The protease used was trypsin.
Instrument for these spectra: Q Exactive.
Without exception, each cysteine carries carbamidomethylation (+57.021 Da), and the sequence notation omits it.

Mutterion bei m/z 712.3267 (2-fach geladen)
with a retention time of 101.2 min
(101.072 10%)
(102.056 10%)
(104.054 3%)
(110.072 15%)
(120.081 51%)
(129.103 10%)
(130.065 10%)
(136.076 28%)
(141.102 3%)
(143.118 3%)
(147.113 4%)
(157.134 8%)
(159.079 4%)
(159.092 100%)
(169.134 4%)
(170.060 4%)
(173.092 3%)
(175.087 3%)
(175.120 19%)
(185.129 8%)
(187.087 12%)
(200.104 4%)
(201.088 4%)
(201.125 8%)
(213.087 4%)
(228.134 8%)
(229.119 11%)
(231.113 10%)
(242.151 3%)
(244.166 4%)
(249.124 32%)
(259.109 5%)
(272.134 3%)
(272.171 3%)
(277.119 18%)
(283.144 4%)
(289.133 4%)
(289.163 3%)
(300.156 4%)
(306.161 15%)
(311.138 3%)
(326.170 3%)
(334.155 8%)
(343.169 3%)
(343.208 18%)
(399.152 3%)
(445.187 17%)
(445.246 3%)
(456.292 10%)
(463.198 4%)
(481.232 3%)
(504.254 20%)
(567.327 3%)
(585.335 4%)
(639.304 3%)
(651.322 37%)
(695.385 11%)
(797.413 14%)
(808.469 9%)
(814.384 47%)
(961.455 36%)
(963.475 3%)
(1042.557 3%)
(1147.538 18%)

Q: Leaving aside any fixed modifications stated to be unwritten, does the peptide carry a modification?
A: Modifications to report: none.

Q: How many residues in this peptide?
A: 10 residues in total.

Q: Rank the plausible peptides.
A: EFWFYFSQNR
Estimated probability: 0.99
Alternatives: none in contention

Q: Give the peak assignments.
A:
  175.120 y1
  289.163 y2
  504.254 y4
  651.322 y5
  814.384 y6
  961.455 y7
  481.232 y7(2+)
  1147.538 y8
  277.119 b2
  463.198 b3
  272.134 y2-NH3
  259.109 b2-H2O
  445.187 b3-H2O
  102.056 a1
  249.124 a2
  283.144 internal FY-CO
  306.161 internal FW-CO
  311.138 internal FY
  334.155 internal FW
  101.072 Imm-Q
  120.081 Imm-F
  136.076 Imm-Y
  159.092 Imm-W

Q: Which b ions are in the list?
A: b2 and b3.

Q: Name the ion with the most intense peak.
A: m/z 159.092 is identified as Imm-W, representing the immonium ion of tryptophan.

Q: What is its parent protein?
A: Binding-protein-dependent transport systems inner membrane component (Pden_1669, A1B2M2), residues 20 to 29.

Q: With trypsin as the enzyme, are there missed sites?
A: No, none.